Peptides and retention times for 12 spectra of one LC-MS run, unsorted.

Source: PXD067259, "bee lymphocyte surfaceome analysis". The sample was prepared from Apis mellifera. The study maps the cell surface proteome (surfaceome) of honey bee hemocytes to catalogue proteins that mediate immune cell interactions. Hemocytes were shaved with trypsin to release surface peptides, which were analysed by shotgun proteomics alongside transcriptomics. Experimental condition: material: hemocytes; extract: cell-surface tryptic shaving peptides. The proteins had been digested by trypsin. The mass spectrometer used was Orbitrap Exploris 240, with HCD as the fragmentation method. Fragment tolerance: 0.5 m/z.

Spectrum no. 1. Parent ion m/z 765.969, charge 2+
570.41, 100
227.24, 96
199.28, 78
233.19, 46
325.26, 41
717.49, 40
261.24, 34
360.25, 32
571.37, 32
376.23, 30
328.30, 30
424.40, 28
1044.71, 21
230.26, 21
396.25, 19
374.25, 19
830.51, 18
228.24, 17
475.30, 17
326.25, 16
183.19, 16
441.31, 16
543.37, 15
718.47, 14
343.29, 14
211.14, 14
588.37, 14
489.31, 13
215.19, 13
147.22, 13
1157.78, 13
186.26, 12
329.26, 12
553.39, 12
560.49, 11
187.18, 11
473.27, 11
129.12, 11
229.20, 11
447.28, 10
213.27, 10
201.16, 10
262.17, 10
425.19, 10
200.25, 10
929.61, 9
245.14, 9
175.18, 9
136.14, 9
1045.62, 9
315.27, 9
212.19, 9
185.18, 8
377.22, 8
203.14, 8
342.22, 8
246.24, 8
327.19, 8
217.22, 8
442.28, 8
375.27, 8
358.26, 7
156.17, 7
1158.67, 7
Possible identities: {"ILFLDVLFPLNVK": "99%"}
Peak labels:
* 570.41 = y5
* 227.24 = b2
* 199.28 = a2
* 717.49 = y6
* 360.25 = y3
* 571.37 = y5 M+1
* 1044.71 = y9
* 374.25 = b3
* 830.51 = y7
* 718.47 = y6 M+1
* 343.29 = y3-NH3
* 147.22 = y1
* 1157.78 = y10
* 553.39 = y5-NH3
* 473.27 = y4
* 129.12 = y1-H2O
* 929.61 = y8
* 1045.62 = y9 M+1
* 342.22 = y3-H2O
* 246.24 = y2
* 1158.67 = y10 M+1
Eluted at 51.3 min

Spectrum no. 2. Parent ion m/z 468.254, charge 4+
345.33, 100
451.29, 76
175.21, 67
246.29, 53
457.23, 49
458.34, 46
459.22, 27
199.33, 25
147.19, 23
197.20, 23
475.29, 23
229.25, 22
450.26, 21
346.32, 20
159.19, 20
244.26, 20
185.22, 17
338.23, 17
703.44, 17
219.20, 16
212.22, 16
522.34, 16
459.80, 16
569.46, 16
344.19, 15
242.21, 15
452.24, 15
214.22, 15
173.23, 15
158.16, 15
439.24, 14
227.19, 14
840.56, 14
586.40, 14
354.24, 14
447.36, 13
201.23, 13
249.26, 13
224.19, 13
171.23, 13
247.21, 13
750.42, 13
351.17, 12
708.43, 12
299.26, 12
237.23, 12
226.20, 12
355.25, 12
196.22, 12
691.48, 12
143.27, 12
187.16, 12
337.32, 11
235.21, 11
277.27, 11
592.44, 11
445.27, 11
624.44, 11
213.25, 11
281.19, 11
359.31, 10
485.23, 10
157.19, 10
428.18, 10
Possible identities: {"QLLHVEHPNSEQIVAR": "99%"}
Peak labels:
* 345.33 = y3
* 175.21 = y1
* 246.29 = y2
* 703.44 = b6-NH3
* 569.46 = y5-NH3 or b10-H2O²⁺
* 242.21 = b2
* 214.22 = a2
* 586.40 = y5
* 224.19 = b2-H2O
* 337.32 = b3-H2O
* 157.19 = y1-H2O
Eluted at 20.7 min

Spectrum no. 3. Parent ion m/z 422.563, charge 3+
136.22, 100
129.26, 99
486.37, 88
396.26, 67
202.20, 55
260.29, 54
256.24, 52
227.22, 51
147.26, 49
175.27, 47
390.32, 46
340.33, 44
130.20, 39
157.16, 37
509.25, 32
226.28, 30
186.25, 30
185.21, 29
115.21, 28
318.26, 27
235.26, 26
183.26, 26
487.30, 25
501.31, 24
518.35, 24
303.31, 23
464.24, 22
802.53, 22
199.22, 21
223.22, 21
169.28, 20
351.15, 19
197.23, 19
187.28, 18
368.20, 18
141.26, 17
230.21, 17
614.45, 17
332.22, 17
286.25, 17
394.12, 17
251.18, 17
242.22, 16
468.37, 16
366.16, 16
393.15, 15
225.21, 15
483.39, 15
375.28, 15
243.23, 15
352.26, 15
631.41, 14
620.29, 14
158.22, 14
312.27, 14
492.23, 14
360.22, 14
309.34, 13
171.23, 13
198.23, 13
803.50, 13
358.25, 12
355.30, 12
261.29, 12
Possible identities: {"SNVYSTKPEIK": "99%"}
Peak labels:
* 136.22 = immonium Y
* 129.26 = y1-H2O
* 486.37 = y4
* 202.20 = b2
* 260.29 = y2
* 147.26 = y1
* 487.30 = y4 M+1
* 464.24 = b4
* 802.53 = y7
* 614.45 = y5
* 468.37 = y4-H2O
* 483.39 = y8²⁺
* 803.50 = y7 M+1
* 358.25 = y6²⁺
Eluted at 11.0 min

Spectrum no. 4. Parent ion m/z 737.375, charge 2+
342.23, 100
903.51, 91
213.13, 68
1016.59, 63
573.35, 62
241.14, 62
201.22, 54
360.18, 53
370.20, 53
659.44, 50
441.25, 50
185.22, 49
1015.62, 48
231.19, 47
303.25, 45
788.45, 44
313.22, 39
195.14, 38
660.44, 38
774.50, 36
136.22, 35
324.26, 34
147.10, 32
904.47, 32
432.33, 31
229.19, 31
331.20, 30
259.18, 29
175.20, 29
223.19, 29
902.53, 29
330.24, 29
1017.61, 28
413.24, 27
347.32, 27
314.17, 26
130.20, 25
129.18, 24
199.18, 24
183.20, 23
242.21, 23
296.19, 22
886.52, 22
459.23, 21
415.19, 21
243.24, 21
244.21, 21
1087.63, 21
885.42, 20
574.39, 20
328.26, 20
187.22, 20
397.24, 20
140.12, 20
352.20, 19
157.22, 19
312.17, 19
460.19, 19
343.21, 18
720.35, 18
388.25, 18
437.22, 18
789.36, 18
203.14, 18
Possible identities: {"ETEVIQNSPETVK": "99%"}
Peak labels:
* 342.23 = b3-H2O
* 213.13 = b2-H2O
* 573.35 = y5
* 360.18 = b3
* 441.25 = b4-H2O
* 1015.62 = y9
* 231.19 = b2
* 660.44 = y6
* 774.50 = y7
* 147.10 = y1
* 902.53 = y8
* 330.24 = y3-NH3
* 347.32 = y3
* 130.20 = y1-NH3
* 129.18 = y1-H2O
* 459.23 = b4
* 574.39 = y5 M+1
* 203.14 = a2
Eluted at 12.9 min

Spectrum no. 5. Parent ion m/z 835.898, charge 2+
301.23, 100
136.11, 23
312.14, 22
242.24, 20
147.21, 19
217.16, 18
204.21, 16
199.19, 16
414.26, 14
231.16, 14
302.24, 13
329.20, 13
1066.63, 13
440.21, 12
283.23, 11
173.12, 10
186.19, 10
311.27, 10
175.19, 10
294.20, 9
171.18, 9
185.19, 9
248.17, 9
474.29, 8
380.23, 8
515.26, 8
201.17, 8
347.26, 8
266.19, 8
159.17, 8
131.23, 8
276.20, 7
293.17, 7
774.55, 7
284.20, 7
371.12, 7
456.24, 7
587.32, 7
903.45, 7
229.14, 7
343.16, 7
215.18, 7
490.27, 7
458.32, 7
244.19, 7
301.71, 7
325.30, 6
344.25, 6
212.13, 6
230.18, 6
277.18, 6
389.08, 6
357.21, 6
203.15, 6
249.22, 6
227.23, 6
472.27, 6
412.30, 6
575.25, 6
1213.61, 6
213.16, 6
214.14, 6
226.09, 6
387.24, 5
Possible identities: {"ESLQFYESGDTLPGK": "99%"}
Peak labels:
* 301.23 = y3
* 136.11 = immonium Y
* 312.14 = b3-H2O
* 147.21 = y1
* 217.16 = b2
* 204.21 = y2
* 199.19 = b2-H2O
* 414.26 = y4
* 1066.63 = y10
* 440.21 = b4-H2O
* 283.23 = y3-H2O
* 186.19 = y2-H2O
* 515.26 = y5
* 774.55 = y8
* 587.32 = b5-H2O
* 903.45 = y9
* 458.32 = b4
* 1213.61 = y11
Eluted at 30.1 min

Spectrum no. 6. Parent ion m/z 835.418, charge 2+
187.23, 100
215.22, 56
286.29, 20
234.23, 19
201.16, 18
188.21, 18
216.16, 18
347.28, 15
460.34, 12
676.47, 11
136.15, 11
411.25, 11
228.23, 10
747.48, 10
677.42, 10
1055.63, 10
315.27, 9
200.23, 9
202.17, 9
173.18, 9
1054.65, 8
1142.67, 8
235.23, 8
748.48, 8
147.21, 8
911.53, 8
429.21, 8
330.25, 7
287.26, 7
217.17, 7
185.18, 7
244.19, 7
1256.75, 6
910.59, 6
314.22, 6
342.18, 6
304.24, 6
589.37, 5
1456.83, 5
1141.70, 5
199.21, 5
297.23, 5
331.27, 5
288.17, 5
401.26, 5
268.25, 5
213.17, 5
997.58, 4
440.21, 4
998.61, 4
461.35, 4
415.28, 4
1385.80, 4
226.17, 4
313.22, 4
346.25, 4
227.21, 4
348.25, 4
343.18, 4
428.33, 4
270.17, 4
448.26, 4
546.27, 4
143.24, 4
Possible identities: {"TLAENSGSYASELLSK": "99%"}
Peak labels:
* 187.23 = a2
* 215.22 = b2
* 286.29 = b3
* 234.23 = y2
* 347.28 = y3
* 460.34 = y4
* 676.47 = y6
* 136.15 = immonium Y
* 747.48 = y7
* 1054.65 = y10
* 147.21 = y1
* 330.25 = y3-NH3
* 910.59 = y8
* 589.37 = y5
* 1141.70 = y11
* 268.25 = b3-H2O
* 997.58 = y9
* 461.35 = y4 M+1
* 415.28 = b4
Eluted at 31.4 min

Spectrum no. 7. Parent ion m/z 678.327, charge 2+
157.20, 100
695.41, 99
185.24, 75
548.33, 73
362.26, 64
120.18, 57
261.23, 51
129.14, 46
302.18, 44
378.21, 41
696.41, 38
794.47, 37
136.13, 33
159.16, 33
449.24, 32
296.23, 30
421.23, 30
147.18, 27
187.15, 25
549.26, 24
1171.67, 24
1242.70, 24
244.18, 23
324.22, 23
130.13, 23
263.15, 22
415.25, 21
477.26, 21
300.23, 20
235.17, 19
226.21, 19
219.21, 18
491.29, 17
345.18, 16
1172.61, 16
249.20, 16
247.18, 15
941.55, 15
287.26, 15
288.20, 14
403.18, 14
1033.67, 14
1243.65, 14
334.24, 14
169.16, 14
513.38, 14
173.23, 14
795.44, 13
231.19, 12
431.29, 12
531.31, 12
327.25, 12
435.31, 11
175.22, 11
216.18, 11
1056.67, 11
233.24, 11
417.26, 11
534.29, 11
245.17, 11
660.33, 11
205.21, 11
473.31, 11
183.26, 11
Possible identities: {"IADDFVFGETNK": "99%"}
Peak labels:
* 157.20 = a2
* 695.41 = y6
* 185.24 = b2
* 548.33 = y5
* 362.26 = y3
* 120.18 = immonium F
* 261.23 = y2
* 129.14 = y1-H2O
* 696.41 = y6 M+1
* 794.47 = y7
* 147.18 = y1
* 549.26 = y5 M+1
* 1171.67 = y10
* 1242.70 = y11
* 244.18 = y2-NH3
* 415.25 = b4
* 300.23 = b3
* 491.29 = y4
* 1172.61 = y10 M+1
* 941.55 = y8
* 1243.65 = y11 M+1
* 795.44 = y7 M+1
* 531.31 = y5-NH3
* 1056.67 = y9
* 534.29 = a5
* 473.31 = y4-H2O
Eluted at 29.8 min

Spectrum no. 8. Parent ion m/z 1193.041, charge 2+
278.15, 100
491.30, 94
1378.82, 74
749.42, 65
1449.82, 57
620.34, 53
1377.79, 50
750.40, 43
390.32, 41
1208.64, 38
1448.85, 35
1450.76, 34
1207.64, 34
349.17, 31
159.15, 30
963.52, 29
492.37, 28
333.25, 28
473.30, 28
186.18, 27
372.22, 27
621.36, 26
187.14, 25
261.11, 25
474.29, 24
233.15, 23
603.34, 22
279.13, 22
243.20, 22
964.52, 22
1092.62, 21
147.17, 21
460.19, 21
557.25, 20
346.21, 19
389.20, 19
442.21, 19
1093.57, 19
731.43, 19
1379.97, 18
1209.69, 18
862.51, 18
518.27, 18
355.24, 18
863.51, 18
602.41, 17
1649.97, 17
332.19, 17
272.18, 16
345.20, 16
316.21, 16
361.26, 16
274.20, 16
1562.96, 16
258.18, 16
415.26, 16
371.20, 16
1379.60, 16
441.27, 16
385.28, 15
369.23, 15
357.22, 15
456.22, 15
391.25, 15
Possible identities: {"YNAGESDSLAGLDETIEETGWK": "99%"}
Peak labels:
* 278.15 = b2
* 491.30 = y4
* 749.42 = y6
* 620.34 = y5
* 1377.79 = y12
* 390.32 = y3
* 1448.85 = y13
* 1207.64 = y10
* 349.17 = b3
* 159.15 = immonium W
* 963.52 = y8
* 492.37 = y4 M+1
* 333.25 = y2
* 473.30 = y4-H2O
* 372.22 = y3-H2O
* 621.36 = y5 M+1
* 261.11 = b2-NH3
* 603.34 = y5-NH3
* 964.52 = y8 M+1
* 1092.62 = y9
* 147.17 = y1
* 389.20 = b4-NH3
* 731.43 = y6-H2O
* 862.51 = y7
* 518.27 = b5-NH3
* 602.41 = y5-H2O
* 332.19 = b3-NH3
* 316.21 = y2-NH3
* 391.25 = y3 M+1
Eluted at 46.6 min

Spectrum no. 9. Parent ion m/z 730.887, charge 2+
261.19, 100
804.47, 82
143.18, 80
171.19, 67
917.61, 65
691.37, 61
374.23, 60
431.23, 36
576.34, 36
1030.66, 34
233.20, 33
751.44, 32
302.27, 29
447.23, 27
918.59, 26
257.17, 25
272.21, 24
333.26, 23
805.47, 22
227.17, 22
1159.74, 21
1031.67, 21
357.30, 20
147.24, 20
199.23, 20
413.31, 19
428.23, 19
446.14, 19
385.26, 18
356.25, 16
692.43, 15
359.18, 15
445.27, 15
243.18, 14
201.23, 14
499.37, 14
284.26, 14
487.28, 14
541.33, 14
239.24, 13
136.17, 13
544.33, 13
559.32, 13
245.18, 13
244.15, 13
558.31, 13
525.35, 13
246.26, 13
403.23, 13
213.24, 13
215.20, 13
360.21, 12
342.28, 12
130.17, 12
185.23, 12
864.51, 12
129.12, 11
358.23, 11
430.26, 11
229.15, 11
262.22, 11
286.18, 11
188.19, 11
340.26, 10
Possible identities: {"AVMELLIDENSVK": "99%"}
Peak labels:
* 804.47 = y7
* 143.18 = a2
* 171.19 = b2
* 917.61 = y8
* 691.37 = y6
* 431.23 = b4
* 576.34 = y5
* 1030.66 = y9
* 302.27 = b3
* 447.23 = y4
* 918.59 = y8 M+1
* 333.26 = y3
* 805.47 = y7 M+1
* 1159.74 = y10
* 1031.67 = y9 M+1
* 147.24 = y1
* 413.31 = b4-H2O
* 692.43 = y6 M+1
* 284.26 = b3-H2O
* 544.33 = b5
* 559.32 = y5-NH3
* 558.31 = y5-H2O
* 246.26 = y2
* 403.23 = a4
* 130.17 = y1-NH3
* 129.12 = y1-H2O
* 430.26 = y4-NH3
Eluted at 39.2 min

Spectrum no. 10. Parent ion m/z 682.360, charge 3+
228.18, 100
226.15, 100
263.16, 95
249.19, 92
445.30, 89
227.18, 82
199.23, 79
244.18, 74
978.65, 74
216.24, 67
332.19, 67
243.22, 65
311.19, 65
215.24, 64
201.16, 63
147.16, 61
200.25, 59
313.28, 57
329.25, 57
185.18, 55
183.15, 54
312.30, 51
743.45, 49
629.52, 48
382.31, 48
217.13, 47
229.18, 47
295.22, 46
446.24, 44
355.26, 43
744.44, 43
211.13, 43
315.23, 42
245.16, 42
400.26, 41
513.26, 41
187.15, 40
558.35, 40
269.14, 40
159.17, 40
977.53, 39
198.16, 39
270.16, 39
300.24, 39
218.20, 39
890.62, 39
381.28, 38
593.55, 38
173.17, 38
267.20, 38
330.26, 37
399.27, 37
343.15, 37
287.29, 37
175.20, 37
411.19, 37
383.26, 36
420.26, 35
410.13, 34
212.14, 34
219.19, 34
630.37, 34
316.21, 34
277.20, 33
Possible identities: {"INTALESNPQSFNALLNAK": "99%"}
Peak labels:
* 228.18 = b2
* 445.30 = y4
* 332.19 = y3
* 147.16 = y1
* 329.25 = b3
* 743.45 = y7
* 629.52 = y6
* 400.26 = b4
* 513.26 = b5
* 558.35 = y5
* 977.53 = y9
* 218.20 = y2
* 890.62 = y8
Eluted at 41.9 min

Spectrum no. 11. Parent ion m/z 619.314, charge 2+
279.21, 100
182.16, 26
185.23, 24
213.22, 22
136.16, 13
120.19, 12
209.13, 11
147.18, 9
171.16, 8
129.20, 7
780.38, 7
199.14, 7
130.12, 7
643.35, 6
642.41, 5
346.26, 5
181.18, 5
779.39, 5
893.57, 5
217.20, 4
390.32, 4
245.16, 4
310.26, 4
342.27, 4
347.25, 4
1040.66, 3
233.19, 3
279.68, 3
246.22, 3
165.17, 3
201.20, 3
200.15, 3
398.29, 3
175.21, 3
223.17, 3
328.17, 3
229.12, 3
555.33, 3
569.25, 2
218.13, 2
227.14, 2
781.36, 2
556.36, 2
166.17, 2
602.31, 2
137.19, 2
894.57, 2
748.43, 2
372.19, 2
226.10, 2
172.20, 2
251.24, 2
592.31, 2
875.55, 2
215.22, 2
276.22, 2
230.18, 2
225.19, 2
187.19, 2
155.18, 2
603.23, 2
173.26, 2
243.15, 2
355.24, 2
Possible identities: {"TPFLHSGTSYK": "99%"}
Peak labels:
* 182.16 = b2-NH3
* 136.16 = immonium Y
* 120.19 = immonium F
* 147.18 = y1
* 171.16 = a2
* 129.20 = y1-H2O
* 199.14 = b2
* 642.41 = y6
* 346.26 = b3
* 181.18 = b2-H2O
* 779.39 = y7
* 390.32 = y7²⁺
* 310.26 = y2
* 328.17 = b3-H2O
* 555.33 = y5
Eluted at 13.5 min

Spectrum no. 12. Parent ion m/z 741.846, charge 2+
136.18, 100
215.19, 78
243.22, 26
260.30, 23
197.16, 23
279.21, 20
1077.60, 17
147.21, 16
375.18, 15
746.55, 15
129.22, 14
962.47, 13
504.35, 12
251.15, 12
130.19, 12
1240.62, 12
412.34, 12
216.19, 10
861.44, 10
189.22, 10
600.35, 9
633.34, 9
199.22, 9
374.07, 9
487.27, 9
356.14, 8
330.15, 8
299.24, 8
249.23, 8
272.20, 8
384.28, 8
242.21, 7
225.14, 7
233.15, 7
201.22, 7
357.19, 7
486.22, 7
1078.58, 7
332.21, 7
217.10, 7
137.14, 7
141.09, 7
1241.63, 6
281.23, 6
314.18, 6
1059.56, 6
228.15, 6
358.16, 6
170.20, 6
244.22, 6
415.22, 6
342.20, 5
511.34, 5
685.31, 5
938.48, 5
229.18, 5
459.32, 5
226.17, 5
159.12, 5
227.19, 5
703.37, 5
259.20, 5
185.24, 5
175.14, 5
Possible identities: {"ELYDTDLEEDLK": "99%"}
Peak labels:
* 136.18 = immonium Y
* 215.19 = a2
* 243.22 = b2
* 260.30 = y2
* 1077.60 = y9
* 147.21 = y1
* 375.18 = y3
* 746.55 = y6
* 129.22 = y1-H2O
* 962.47 = y8
* 504.35 = y4
* 1240.62 = y10
* 861.44 = y7
* 633.34 = y5
* 374.07 = y6²⁺
* 487.27 = y4-NH3
* 242.21 = y2-H2O
* 225.14 = b2-H2O
* 1078.58 = y9 M+1
* 1241.63 = y10 M+1
* 1059.56 = y9-H2O
Eluted at 32.6 min